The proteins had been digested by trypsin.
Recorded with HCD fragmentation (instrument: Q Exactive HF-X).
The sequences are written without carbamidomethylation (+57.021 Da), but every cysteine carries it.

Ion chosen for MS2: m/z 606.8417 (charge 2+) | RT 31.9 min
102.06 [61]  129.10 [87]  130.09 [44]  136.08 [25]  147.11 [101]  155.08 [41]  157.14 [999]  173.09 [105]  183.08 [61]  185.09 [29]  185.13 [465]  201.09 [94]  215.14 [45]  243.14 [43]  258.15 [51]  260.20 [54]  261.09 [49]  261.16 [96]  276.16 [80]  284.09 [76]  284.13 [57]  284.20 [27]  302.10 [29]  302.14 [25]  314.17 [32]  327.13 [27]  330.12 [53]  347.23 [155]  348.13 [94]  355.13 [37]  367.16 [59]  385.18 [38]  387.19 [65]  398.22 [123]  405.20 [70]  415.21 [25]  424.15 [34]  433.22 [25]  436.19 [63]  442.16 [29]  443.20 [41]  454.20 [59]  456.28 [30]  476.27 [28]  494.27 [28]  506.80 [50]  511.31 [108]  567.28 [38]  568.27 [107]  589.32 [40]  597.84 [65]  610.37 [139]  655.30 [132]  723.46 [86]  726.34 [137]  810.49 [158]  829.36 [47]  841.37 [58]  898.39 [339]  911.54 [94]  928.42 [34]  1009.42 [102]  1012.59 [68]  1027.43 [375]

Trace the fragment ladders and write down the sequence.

Precursor m/z 606.8417 at 2+ works out to 1211.669 Da neutral mass.

Series: y; read from: C-terminus; start: water plus a proton (19.018):
y1 147.11: +128.09 = K
y2 261.16: +114.05 = N
y3 398.22: +137.06 = H
y4 511.31: +113.09 = L/I
y5 610.37: +99.06 = V
y6 723.46: +113.09 = L/I
y7 810.49: +87.03 = S
y8 911.54: +101.05 = T
y9 1012.59: +101.05 = T
End of the y ladder to MH+: 200.09 = a gap, perhaps A + E

b fragments, read from the N-terminus, starting with one proton (1.007):
b2 201.09: +200.08 = a gap, perhaps A + E
b3 302.14: +101.05 = T

Combined: <200.08>TTSLVLHNK. These steps give only the mass of each gap. I and L are not distinguished.

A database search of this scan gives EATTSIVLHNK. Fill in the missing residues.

200.08 Da is EA, whose residues add up to 200.080.
Whole peptide: calculated 1211.651 Da, measured 1211.669.

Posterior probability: 0.90
Could also be: EATTSLVLHNK, probability 0.10
Peak assignments (first sequence): y1 = 147.11, y2 = 261.16, y3 = 398.22, y4 = 511.31, y5 = 610.37, y6 = 723.46, y7 = 810.49, y8 = 911.54, y8++ = 456.28, y9 = 1012.59, y9++ = 506.80, b2 = 201.09, b3 = 302.14, y1-H2O = 129.10, y1-NH3 = 130.09, b2-H2O = 183.08, b3-H2O = 284.13, b4-H2O = 385.18, a1 = 102.06, a2 = 173.09, prec-H2O++ = 597.84
Looks chimeric with: ALEGDASYEEK [z=2] - b2 = 185.13, y2 = 276.16, b3 = 314.17, y3 = 405.20, y4 = 568.27, y5 = 655.30, y6 = 726.34, y7 = 841.37, y8 = 898.39, y9 = 1027.43